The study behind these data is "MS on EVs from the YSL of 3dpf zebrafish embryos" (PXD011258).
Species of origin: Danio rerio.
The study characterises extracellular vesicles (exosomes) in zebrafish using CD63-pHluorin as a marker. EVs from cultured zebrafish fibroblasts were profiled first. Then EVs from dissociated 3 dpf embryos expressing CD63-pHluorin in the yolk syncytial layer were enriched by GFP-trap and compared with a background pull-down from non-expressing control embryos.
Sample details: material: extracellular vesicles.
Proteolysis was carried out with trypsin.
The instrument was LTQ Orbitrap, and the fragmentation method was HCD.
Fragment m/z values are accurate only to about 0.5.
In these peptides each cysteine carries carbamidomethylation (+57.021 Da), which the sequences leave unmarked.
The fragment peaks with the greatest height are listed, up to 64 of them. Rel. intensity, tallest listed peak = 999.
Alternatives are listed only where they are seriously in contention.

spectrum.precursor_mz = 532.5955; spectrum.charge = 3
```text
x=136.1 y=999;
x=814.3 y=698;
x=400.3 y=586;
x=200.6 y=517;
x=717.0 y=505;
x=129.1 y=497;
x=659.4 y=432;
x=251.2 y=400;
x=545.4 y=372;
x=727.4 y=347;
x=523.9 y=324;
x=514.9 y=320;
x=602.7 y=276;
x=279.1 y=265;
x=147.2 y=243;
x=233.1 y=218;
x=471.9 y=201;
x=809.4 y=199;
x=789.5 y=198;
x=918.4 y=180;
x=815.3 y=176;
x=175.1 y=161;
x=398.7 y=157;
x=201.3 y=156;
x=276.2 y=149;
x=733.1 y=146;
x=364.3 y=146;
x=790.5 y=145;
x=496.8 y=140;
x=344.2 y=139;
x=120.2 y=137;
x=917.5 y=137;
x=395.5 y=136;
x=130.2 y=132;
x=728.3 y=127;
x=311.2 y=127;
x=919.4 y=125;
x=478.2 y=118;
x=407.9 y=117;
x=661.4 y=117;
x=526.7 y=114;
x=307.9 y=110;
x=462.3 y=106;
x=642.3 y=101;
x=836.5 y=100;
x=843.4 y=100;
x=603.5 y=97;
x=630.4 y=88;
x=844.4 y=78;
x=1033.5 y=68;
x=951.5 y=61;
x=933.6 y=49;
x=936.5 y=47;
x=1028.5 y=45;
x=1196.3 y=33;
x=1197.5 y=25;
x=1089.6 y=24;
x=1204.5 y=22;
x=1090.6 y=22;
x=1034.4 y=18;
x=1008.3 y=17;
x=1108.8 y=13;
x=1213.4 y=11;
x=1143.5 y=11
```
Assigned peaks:
y1 175.1
y3 400.3
y3(2+) 200.6
y5 630.4
y6 727.4
y7 814.3
y7(2+) 407.9
y8(2+) 471.9
y9 1089.6
y9(2+) 545.4
y10 1204.5
y10(2+) 602.7
y11(2+) 659.4
y12(2+) 717.0
b2 279.1
y7-18(2+) 398.7
a2 251.2
y6(2+) or a3 364.3
prec-18(3+) 526.7
immonium F 120.2
immonium Y 136.1
y6 M+1 728.3
y7 M+1 815.3
Leading candidate: YDLDFKSPDDPKR
Estimated confidence: very strong
Mods: none
Monoisotopic mass: 1594.7627 Da
Mass error: +1.2 ppm
Source protein: Beta-enolase isoform X1 (eno3, A0AC58IJ50)
Precursor neutral mass: 1594.765 Da
Order not fixed by the main ion series: P11-K12